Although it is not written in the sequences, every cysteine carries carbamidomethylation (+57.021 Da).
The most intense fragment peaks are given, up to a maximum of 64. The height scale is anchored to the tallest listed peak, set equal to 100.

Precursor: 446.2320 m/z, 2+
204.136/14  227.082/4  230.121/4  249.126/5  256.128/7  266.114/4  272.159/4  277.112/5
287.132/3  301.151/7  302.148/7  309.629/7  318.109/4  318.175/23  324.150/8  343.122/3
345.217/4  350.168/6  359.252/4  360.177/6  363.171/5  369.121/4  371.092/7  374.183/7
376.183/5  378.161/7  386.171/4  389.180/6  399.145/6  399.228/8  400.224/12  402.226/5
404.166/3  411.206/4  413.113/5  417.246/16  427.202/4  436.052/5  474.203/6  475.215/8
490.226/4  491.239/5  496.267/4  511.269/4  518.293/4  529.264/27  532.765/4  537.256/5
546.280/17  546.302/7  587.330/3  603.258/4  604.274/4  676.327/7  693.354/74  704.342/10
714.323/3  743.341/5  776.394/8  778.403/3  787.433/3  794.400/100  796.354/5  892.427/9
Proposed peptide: PTFEVNGK [high]
Modified residues: none
Matched intensity: 56%
Bonds covered: 6 of 7
Protein match: Thiol:disulfide interchange protein dsbA (CCNA_00379, A0A0H3C562)
Protein's organism: Caulobacter vibrioides
Specificity: one end was not made by the enzyme
Residues whose order the peaks leave open: G7-K8
Matched peaks:
* 204.136 = y2
* 318.175 = y3
* 417.246 = y4
* 546.280 = y5
* 693.354 = y6
* 794.400 = y7
* 475.215 = b4
* 301.151 = y3-NH3
* 400.224 = y4-NH3
* 529.264 = y5-NH3
* 676.327 = y6-NH3
* 776.394 = y7-H2O
* 376.183 = int. FEV
* 490.226 = int. FEVN

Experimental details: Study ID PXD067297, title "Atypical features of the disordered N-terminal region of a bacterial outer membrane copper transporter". The sample was obtained from Caulobacter vibrioides NA1000. Experimental condition: strain: NA1000; medium: PYE. Digest: trypsin. Acquisition was done on timsTOF Pro.